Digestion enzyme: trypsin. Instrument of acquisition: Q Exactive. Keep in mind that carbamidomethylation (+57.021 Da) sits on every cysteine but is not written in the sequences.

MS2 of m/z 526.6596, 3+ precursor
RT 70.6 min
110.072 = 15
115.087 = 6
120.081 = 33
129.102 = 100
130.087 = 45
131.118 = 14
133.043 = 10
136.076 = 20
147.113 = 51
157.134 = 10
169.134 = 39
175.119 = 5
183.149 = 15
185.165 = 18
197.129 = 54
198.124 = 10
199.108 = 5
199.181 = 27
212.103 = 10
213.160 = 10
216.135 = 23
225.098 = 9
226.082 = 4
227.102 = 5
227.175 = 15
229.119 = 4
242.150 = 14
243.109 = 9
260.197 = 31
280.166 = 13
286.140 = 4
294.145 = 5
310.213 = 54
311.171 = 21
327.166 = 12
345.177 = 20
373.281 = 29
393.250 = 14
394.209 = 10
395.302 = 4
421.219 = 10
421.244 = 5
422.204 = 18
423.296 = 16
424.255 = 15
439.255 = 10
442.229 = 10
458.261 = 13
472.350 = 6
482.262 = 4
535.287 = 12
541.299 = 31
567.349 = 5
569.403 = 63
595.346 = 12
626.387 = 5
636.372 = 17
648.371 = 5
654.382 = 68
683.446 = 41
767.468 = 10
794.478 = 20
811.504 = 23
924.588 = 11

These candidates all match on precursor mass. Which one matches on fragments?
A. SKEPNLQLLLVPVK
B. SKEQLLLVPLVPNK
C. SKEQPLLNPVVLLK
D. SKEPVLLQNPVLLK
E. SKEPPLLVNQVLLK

(D)
How many b and y ions match? 4 for A, 3 for B, 6 for C, 14 for D and 7 for E.

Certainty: secure, 99%
Marked peaks:
mz,ion
129.102,y1-H2O
654.382,b6
569.403,y5
310.213,internal PVL
197.129,internal PV
147.113,y1
130.087,y1-NH3
683.446,y6
169.134,internal PV-CO
541.299,b5
260.197,y2
373.281,y3
199.181,internal LL-CO
811.504,y7
216.135,b2
311.171,internal NPV
794.478,y7-NH3
345.177,b3
185.165,internal VL-CO
636.372,b6-H2O
423.296,internal PVLL
227.175,internal LL
424.255,internal NPVL
242.150,internal LQ
327.166,b3-H2O
924.588,y8
213.160,internal VL
442.229,b4
439.255,internal EPVL
212.103,internal NP
198.124,b2-H2O
767.468,b7
243.109,internal QN
472.350,y4
227.102,internal EP
626.387,a6
199.108,b2-NH3